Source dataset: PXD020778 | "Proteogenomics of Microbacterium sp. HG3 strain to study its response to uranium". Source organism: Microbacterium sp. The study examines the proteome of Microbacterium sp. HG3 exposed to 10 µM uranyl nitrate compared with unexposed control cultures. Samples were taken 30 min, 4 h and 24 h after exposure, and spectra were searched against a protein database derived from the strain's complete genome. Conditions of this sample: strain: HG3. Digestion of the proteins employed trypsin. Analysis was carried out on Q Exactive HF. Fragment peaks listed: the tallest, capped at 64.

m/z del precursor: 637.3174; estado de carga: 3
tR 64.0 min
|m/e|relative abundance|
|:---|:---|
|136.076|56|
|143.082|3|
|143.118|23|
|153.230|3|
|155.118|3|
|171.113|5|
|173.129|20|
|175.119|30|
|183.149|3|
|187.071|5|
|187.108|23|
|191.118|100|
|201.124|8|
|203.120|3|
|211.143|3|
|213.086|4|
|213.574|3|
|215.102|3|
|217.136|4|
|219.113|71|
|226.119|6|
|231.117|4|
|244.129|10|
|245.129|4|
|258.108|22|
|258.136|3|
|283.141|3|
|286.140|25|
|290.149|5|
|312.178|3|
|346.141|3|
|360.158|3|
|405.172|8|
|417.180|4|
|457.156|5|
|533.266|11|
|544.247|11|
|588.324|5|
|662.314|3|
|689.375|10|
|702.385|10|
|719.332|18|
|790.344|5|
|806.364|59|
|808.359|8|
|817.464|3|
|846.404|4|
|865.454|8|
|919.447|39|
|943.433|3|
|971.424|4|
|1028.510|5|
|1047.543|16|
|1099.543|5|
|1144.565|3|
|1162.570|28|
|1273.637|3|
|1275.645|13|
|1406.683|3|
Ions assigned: y1 +R (175.119), y4 +QTE (533.266), y5 +E (662.314), y6 +G (719.332), y7 +S (806.364), y8 +L (919.447), y9 +K (1047.543), y10 +D (1162.570), y11 +L (1275.645), y12 +M (1406.683), y15^2+ +ADV (846.404), b2 +FA (219.113), b3 +A (290.149), b4 +D (405.172), y4-H2O^2+ (258.136), y10-H2O (1144.565), a2 (191.118), int AA (143.082), int LS-CO (173.129), int AD (187.071), int DV-CO (187.108), int LS (201.124), int VM-CO (203.120), int DV (215.102), int ML-CO (217.136), int VM (231.117), int DK (244.129), int ML (245.129), int EQ (258.108), int ADV (286.140), int DVM (346.141), int MLD (360.158), int ADVM (417.180)
Sequence: FAADVMLDKLSGEQTER
Reliability: 99%
Mods: none; Formula: C81H132N22O29S; Error: +2.7 ppm; Neutral mass: 1908.930 Da